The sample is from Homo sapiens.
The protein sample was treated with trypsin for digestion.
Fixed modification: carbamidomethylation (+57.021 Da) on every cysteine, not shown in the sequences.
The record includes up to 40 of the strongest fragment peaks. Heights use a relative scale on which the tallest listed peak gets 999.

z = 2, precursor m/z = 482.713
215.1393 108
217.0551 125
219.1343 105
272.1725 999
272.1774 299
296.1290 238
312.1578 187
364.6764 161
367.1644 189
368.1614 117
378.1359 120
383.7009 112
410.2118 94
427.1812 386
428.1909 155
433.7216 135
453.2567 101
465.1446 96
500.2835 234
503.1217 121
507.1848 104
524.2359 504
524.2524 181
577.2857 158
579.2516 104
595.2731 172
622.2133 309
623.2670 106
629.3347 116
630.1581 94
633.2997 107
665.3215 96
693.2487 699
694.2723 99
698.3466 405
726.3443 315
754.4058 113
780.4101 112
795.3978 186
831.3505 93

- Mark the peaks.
  272.1725 is y_2, 367.1644 is b_4-H3PO4, 433.7216 is p-H3PO4^2, 465.1446 is b_4, 500.2835 is y_4, 507.1848 is internal PS(ph)EI, 595.2731 is b_6-H3PO4, 622.2133 is internal PS(ph)EID, 629.3347 is y_5, 693.2487 is b_6, 698.3466 is y_6-H3PO4, 795.3978 is y_7-H3PO4

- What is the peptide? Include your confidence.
  APS(ph)EIDPR
Assignment confidence: 0.99